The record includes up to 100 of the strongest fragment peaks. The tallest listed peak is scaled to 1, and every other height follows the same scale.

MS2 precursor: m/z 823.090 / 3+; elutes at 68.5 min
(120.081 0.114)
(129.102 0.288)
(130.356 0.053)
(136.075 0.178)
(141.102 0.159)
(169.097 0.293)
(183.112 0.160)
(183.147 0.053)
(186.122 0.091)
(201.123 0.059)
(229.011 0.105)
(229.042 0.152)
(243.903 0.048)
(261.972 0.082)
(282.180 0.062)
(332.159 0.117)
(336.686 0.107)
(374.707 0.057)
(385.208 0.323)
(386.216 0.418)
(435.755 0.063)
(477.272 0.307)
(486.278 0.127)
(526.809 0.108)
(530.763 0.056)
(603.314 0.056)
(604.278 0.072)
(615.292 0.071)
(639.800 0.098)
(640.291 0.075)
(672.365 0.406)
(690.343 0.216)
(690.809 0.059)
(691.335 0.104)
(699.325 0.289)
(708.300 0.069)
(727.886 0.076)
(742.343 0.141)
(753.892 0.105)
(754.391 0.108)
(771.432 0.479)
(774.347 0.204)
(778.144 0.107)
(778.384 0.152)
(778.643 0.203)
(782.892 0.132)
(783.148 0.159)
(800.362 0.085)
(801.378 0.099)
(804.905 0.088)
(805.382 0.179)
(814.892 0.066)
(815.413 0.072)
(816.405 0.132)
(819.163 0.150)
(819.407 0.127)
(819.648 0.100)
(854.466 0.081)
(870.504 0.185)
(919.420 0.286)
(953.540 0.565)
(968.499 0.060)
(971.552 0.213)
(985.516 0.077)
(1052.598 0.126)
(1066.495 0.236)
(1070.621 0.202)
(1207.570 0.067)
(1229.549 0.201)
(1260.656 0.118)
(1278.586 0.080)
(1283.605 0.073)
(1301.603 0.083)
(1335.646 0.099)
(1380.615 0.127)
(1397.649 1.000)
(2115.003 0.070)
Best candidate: GKTVTNAVVTVPAYFNDSQRQAT, probability 85%
Mods: none
Formula: C107H171N31O36
Monoisotopic mass: 2466.2503 Da
Explained intensity: 59%
Neutral mass: 2466.248 Da
Order not fixed by the main ion series: G1-K2, T3-A7, P12-A13, Q19-T23
Matched peaks:
  603.31 y5
  690.34 y6
  805.38 y7
  919.42 y8
  1066.50 y9
  1229.55 y10
  1397.65 y12
  699.33 y12(2+)
  186.12 b2
  672.37 b7
  336.69 b7(2+)
  771.43 b8
  386.22 b8(2+)
  870.50 b9
  435.76 b9(2+)
  971.55 b10
  486.28 b10(2+)
  1070.62 b11
  1380.62 y12-NH3
  690.81 y12-NH3(2+)
  169.10 b2-NH3
  953.54 b10-H2O
  477.27 b10-H2O(2+)
  1052.60 b11-H2O
  526.81 b11-H2O(2+)
  183.11 int(TV-H2O)
  201.12 int(TV)
  332.16 int(PAY)
  708.30 int(PAYFND)
  120.08 immonium F
  136.08 immonium Y

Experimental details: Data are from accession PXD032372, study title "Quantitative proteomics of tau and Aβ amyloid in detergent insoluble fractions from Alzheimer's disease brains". The sample originates from Homo sapiens. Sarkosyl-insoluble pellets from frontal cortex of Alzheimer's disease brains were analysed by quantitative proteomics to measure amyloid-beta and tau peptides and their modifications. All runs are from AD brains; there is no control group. Recorded for this sample: material: frontal cortex; clinical group: Alzheimer's disease. The protease used was Lys-N. Spectra were recorded on Orbitrap Eclipse using HCD fragmentation.